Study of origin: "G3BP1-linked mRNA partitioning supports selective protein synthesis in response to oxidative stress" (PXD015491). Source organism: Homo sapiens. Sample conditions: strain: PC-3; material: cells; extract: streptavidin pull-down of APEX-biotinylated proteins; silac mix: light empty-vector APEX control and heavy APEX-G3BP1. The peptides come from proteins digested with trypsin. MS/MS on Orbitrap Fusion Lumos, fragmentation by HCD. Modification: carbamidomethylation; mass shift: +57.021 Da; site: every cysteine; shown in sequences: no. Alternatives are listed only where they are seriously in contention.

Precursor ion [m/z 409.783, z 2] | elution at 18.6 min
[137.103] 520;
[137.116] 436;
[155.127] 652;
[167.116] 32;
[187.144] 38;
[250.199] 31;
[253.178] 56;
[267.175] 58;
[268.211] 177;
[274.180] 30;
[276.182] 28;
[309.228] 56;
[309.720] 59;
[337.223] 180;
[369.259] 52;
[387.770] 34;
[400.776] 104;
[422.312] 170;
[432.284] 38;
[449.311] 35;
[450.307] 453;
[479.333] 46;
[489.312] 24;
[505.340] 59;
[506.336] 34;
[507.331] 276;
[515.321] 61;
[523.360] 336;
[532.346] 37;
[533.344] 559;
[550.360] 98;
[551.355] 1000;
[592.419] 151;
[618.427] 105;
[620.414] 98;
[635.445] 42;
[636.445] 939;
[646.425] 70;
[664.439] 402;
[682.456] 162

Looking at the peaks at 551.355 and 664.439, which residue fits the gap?
Gap: 113.084 | Match: leucine or isoleucine (L/I) | Residue mass: 113.084

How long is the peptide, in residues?
7 residues long.

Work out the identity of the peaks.
y1 +K[Label:13C(6)15N(2)] at 155.127, y2 +L at 268.211, y3 +T at 369.259, b3 +R[Label:13C(6)15N(4)]GI at 337.223, b4 +L at 450.307, b5 +T at 551.355, b5^2 at 276.182, b6 +L at 664.439, y1-18 at 137.116, y2-18 at 250.199, b5-18 at 533.344, b5-18^2 at 267.175, b6-18 at 646.425, a3 at 309.228, a4 at 422.312, a5 at 523.360, a6 at 636.445, precursor-18^2 at 400.776

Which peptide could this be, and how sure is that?
1. R[Label:13C(6)15N(4)]GILTLK[Label:13C(6)15N(2)] (very high)

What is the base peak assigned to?
The signal at m/z 551.355 corresponds to b5, namely the first 5 residues (RGILT), charge 1+.

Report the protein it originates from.
Actin, cytoplasmic 2 (ACTG1, P63261), residues 62 to 68; it is shared, with other genes numbering 9.

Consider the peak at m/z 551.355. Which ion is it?
Peak m/z 551.355 -> b5: the first 5 residues (RGILT), charge 1+.